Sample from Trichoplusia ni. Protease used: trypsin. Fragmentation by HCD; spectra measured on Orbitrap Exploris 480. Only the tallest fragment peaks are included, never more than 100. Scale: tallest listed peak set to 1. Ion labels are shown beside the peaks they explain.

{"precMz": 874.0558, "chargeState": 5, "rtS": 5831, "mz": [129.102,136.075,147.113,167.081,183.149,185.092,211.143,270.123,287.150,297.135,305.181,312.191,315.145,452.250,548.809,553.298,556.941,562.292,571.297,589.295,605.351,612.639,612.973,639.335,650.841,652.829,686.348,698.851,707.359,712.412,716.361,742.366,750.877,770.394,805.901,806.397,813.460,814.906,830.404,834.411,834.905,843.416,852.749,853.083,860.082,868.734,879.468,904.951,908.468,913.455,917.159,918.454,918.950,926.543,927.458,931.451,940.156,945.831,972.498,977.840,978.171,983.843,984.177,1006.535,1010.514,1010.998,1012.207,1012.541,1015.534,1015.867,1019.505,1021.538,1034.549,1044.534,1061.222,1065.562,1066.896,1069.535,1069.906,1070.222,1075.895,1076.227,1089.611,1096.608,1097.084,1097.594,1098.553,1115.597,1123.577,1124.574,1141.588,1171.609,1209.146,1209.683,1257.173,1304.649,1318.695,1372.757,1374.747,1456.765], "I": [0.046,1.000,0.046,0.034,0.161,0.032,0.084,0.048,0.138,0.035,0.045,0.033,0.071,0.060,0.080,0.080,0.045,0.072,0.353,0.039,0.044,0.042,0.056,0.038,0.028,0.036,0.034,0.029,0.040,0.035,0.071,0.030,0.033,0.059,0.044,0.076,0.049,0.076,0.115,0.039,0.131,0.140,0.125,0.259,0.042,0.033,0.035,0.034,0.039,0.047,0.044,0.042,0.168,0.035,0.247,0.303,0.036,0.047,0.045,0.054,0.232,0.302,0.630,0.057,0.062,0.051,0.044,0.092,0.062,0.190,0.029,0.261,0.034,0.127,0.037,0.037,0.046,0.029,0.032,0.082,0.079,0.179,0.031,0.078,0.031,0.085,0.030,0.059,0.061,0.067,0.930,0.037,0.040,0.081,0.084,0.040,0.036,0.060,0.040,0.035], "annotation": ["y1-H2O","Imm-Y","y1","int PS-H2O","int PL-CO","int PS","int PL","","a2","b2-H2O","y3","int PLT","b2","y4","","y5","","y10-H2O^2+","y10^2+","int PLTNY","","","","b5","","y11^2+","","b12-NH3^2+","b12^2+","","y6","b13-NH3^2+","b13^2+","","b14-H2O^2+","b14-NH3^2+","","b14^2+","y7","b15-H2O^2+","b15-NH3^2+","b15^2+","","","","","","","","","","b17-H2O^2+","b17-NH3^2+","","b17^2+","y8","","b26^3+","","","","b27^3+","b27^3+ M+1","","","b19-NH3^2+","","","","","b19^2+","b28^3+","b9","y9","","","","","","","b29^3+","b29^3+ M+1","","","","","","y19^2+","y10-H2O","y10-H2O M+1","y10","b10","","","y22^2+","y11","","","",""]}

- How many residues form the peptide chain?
  The peptide has 39 residues.

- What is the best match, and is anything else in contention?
  QWPARPGLQHQNSQGPAPSVTLNRTINLYPLTNYTFGTK
Confidence in the match: 99%

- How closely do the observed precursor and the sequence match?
  +0.4 ppm, based on a calculated m/z of 874.0554.

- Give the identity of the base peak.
  mz=136.075; ion=Imm-Y; description=the immonium ion of tyrosine